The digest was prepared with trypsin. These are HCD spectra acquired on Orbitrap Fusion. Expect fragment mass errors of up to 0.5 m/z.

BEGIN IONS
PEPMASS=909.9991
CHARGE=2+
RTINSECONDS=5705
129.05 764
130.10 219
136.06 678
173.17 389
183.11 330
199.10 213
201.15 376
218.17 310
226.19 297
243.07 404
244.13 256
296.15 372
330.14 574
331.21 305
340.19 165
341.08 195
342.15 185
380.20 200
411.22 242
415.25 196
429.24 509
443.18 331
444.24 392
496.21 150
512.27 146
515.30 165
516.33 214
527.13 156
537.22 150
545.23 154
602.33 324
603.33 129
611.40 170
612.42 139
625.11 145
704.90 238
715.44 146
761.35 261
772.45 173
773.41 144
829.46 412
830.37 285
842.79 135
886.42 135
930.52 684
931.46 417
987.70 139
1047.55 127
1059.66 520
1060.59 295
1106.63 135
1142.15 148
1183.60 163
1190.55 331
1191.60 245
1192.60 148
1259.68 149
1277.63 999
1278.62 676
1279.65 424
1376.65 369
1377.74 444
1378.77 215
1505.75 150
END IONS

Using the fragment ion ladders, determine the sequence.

Since the precursor at m/z 909.9991 has charge 2+, its neutral mass is 1817.984 Da.

y-ion series, C-terminus onward, starting at 19.018 (water plus a proton):
y2 218.17: +199.15 = a gap that could be A + K/Q
y3 331.21: +113.04 = L/I
y4 444.24: +113.03 = L/I
y5 515.30: +71.06 = A
y6 602.33: +87.03 = S
y7 715.44: +113.11 = L/I
y8 772.45: +57.01 = G
y9 829.46: +57.01 = G
y10 930.52: +101.06 = T
y11 1059.66: +129.14 = E
y12 1190.55: +130.89 = M
y13 1277.63: +87.08 = S
y14 1376.65: +99.02 = V
y15 1505.75: +129.10 = E
Last y ion to whole peptide (MH+): 313.24 = an unresolved gap

Stepping through the b ions from the N-terminus, beginning from a proton (1.007):
b2 201.15: +200.14 = a gap that could be A + E, or C + P, or L/I + S, or T + V
b4 443.18: +242.03 = a gap that could be E + L/I, or K/Q + N
b? 1047.55: +604.37 = an unresolved gap

Across the two ladders, b 201.15 to the complement of y 1505.75: 113.10 = L/I

That gives <gap 200.14>LEVSMETGGLSALL<gap 199.15>; these steps do not settle the rest. I and L are not distinguished.

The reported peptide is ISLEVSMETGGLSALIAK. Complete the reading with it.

IS weighs 200.116, for the gap of 200.14.
AK weighs 199.132, for the gap of 199.15.
Its calculated mass is 1817.981 Da, and the precursor gives 1817.984.

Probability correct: 99%
Assigned peaks: 129.05 y1-H2O, 173.17 a2, 183.11 b2-H2O, 201.15 b2, 218.17 y2, 296.15 b3-H2O, 331.21 y3, 415.25 a4 or y9^2+, 443.18 b4, 444.24 y4, 515.30 y5, 602.33 y6, 603.33 y6 13C, 611.40 b6-H2O, 715.44 y7, 772.45 y8, 829.46 y9, 830.37 y9 13C, 930.52 y10, 931.46 y10 13C, 1047.55 b10, 1059.66 y11, 1060.59 y11 13C, 1190.55 y12, 1191.60 y12 13C, 1259.68 y13-H2O, 1277.63 y13, 1278.62 y13 13C, 1376.65 y14, 1505.75 y15